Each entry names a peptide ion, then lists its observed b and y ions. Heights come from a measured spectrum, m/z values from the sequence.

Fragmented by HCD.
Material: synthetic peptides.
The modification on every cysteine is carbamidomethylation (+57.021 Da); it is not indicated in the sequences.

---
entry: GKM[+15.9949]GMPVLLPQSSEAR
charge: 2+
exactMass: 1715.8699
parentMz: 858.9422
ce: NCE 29
peakList:
- [175.119, 43, "y_1"]
- [186.124, 61, "b_2"]
- [246.156, 43, "y_2"]
- [375.199, 27, "y_3"]
- [390.181, 24, "b_4"]
- [521.221, 196, "b_5"]
- [717.342, 22, "b_7"]
- [774.374, 374, "y_7"]
- [830.426, 67, "b_8"]
- [830.431, 67, "y_15^2"]
- [887.458, 148, "y_8"]
- [943.510, 68, "b_9"]
- [1000.542, 106, "y_9"]
- [1099.611, 23, "y_10"]
- [1196.663, 999, "y_11"]
- [1327.704, 37, "y_12"]
- [1384.725, 114, "y_13"]

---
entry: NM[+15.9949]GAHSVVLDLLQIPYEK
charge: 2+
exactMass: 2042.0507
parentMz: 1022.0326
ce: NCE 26
peakList:
- [276.155, 21, "y_2"]
- [527.203, 116, "b_5"]
- [536.271, 999, "y_4"]
- [577.287, 30, "b_11^2"]
- [614.235, 44, "b_6"]
- [633.829, 35, "b_12^2"]
- [649.356, 137, "y_5"]
- [713.304, 97, "b_7"]
- [754.401, 29, "b_14^2"]
- [777.414, 108, "y_6"]
- [812.372, 116, "b_8"]
- [827.464, 103, "y_14^2"]
- [884.459, 28, "b_16^2"]
- [890.498, 80, "y_7"]
- [891.493, 44, "y_16^2"]
- [925.456, 45, "b_9"]
- [965.011, 46, "y_17^2"]
- [1003.582, 153, "y_8"]
- [1040.483, 135, "b_10"]
- [1118.609, 46, "y_9"]
- [1153.567, 49, "b_11"]
- [1231.693, 96, "y_10"]
- [1330.762, 117, "y_11"]
- [1394.710, 122, "b_13"]
- [1429.830, 49, "y_12"]
- [1507.794, 364, "b_14"]
- [1516.862, 45, "y_13"]

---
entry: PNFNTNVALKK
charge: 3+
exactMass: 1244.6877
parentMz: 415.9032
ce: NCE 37
peakList:
- [147.113, 292, "y_1"]
- [212.103, 999, "b_2"]
- [275.208, 545, "y_2"]
- [359.171, 481, "b_3"]
- [388.292, 257, "y_3"]
- [459.329, 617, "y_4"]
- [473.214, 285, "b_4"]
- [558.397, 170, "y_5"]
- [574.262, 75, "b_5"]
- [672.440, 40, "y_6"]
- [688.305, 47, "b_6"]